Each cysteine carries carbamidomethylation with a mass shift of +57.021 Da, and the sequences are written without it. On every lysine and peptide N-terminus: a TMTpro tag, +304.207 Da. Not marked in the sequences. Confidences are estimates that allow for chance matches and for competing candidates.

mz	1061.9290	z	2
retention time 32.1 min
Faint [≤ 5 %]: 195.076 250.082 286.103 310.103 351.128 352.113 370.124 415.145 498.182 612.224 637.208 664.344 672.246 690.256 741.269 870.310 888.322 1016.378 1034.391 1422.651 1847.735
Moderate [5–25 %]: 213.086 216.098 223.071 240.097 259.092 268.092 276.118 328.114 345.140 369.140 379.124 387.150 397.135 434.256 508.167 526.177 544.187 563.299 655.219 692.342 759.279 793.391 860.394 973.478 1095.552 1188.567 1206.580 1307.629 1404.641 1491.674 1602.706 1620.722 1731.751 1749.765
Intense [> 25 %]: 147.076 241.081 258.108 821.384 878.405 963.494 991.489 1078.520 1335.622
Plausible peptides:
1. EEEEGISQESS[Phospho]EEEQ, 90%
2. EEEEGISQES[Phospho]SEEEQ, 5%
The fragments leave the site open.
Mass error: -0.1 ppm | Intensity explained: 71% | Cleavages seen: 12 of 14 | Organism: Homo sapiens | Measured neutral mass: 2121.843 Da
Interpreted peaks for the first candidate: 991.489 b6 | 878.405 b5 | 1335.622 b9 | 821.384 b4 | 258.108 y2-H2O | 147.076 y1 | 1078.520 b7 | 963.494 a6 | 692.342 b3 | 1206.580 b8 | 434.256 b1 | 1188.567 b8-H2O | 259.092 y2-NH3 | 563.299 b2 | 1620.722 b12-H3PO4 | 276.118 y2 | 1749.765 b13-H3PO4 | 1491.674 b11-H3PO4 | 387.150 y3-H2O | 1404.641 b10-H2O | 793.391 a4 | 973.478 b6-H2O | 216.098 internal-SQ | 345.140 internal-SQE | 1307.629 a9 | 860.394 b5-H2O | 1422.651 b10 | 664.344 a3 | 1034.391 y9-H3PO4 | 690.256 y6-H3PO4 | 1847.735 b13

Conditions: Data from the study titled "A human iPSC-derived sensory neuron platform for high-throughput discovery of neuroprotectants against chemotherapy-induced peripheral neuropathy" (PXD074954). The sample under study is from Homo sapiens. Conditions of this sample: run type: fraction series; extract: Fe-NTA phosphopeptide enrichment; fraction: 13. The peptides result from digestion with trypsin. Instrument: Orbitrap Ascend (fragmentation by HCD).